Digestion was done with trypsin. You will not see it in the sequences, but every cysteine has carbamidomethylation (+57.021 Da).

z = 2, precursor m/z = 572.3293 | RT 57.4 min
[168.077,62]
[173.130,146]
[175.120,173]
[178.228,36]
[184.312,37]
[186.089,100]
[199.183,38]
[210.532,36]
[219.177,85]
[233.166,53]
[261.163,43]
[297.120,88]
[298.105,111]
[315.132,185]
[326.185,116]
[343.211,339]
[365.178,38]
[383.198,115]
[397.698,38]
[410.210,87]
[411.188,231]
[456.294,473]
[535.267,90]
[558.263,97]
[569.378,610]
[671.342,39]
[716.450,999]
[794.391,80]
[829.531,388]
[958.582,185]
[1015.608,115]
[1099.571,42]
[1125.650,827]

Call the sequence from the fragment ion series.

A neutral mass of 1142.644 Da follows from the precursor at m/z 572.3293 with charge 2+.

The y series is read from the C-terminus and starts from water plus a proton (19.018):
y1 175.120: +156.102 = R
y3 343.211: +168.091 = maybe A + P; order not shown
y4 456.294: +113.083 = L/I
y5 569.378: +113.084 = L/I
y6 716.450: +147.072 = F
y7 829.531: +113.081 = L/I
y8 958.582: +129.051 = E
y9 1015.608: +57.026 = G
Gap from the last y ion to MH+: 128.04 = Q

b series from the N-terminal end, starting value H+ (1.007):
b2 186.089: +185.082 = maybe A + N, or G + Q; order not shown
b3 315.132: +129.043 = E

These steps get as far as QGELFLL{168.091}R, leaving the gaps open. Each L may be isoleucine.

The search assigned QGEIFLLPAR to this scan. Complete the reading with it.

- PA: calculated 168.090, observed 168.091
Whole peptide: calculated 1142.645 Da, measured 1142.644.

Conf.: 99%
Peak labels:
168.077	b2-H2O
175.120	y1
186.089	b2
233.166	internal-IF-CO
261.163	internal-IF
297.120	b3-H2O
298.105	b3-NH3
315.132	b3
326.185	y3-NH3
343.211	y3
410.210	b4-H2O
411.188	b4-NH3
456.294	y4
558.263	b5-NH3
569.378	y5
671.342	b6-NH3
716.450	y6
829.531	y7
958.582	y8
1015.608	y9